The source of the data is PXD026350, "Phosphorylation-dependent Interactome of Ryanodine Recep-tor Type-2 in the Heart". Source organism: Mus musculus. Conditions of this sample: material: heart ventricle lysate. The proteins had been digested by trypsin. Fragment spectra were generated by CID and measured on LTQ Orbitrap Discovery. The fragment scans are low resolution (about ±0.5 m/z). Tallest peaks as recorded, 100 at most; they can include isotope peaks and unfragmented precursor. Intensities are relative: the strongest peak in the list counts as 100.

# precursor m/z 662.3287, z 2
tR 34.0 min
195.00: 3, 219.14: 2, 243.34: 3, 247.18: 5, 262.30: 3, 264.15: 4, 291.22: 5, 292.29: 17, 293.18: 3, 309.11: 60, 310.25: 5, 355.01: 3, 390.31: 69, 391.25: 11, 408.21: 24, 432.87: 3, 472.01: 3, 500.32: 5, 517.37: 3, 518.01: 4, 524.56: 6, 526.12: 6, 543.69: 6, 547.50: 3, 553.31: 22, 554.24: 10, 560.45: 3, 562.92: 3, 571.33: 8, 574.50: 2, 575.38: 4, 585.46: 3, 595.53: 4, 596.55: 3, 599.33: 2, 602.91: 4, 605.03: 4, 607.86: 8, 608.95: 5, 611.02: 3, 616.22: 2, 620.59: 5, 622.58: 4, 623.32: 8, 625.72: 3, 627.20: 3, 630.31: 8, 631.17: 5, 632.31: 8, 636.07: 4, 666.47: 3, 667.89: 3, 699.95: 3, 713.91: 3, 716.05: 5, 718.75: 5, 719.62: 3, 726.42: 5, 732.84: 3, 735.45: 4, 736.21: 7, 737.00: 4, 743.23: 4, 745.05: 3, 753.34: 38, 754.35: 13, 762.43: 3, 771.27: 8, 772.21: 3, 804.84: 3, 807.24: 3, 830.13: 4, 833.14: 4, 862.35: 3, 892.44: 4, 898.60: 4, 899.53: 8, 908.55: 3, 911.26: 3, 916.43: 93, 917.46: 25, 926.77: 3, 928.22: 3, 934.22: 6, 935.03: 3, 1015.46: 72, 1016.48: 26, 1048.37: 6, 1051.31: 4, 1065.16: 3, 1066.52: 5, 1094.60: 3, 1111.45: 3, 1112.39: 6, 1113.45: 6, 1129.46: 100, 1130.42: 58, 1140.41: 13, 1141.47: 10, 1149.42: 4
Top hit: (+57.02)-HNVYSIYNTR, 0.50 or H(+57.02)NVYSIYNTR, 0.40
Protein match: Ryanodine receptor 2 (Ryr2, E9Q401) | Residues: 3177-3186 | Measured neutral mass: 1322.643 Da
Assignments for the leading candidate: b1 at 195.00, b2 at 309.11, y3 at 390.31, b3 at 408.21, y4 or b4-H2O at 553.31, b4 at 571.33, y6-H2O at 735.45, y6 at 753.34, b6 at 771.27, b6 iso1 at 772.21, y7 at 916.43, y7 iso1 at 917.46, y8 at 1015.46, y8 iso1 at 1016.48, b8 at 1048.37, y9 at 1129.46, y9 iso1 at 1130.42, b9 at 1149.42